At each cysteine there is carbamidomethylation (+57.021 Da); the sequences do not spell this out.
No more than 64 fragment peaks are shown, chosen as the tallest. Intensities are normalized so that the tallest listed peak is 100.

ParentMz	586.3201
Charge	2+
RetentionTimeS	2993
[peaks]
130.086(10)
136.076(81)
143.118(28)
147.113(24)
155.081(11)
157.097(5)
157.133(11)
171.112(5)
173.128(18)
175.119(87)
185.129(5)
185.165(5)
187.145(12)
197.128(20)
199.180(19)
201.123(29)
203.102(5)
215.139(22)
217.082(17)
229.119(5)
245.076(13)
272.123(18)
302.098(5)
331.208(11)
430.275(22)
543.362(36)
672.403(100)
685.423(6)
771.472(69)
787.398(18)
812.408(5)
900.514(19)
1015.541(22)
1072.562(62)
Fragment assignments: y1 +R at 175.119, y7 at 771.472, y8 +E at 900.514, y9 +D at 1015.541, y10 +G at 1072.562, b2 +VG at 157.097, b3 +D at 272.123, internal GDE at 302.098
Best hit: VGDEQ[+0.9840]IAALVR
Estimated probability: 0.95
Molecular formula: C50H86N14O18
Calculated mass: 1170.6245 Da
Error: +1.0 ppm
Intensity explained: 35%
Bonds covered: 5 of 10
Observed mass: 1170.626 Da
Residues whose order the peaks leave open: Q5-V10

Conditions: Enzyme: trypsin. Run on Q Exactive.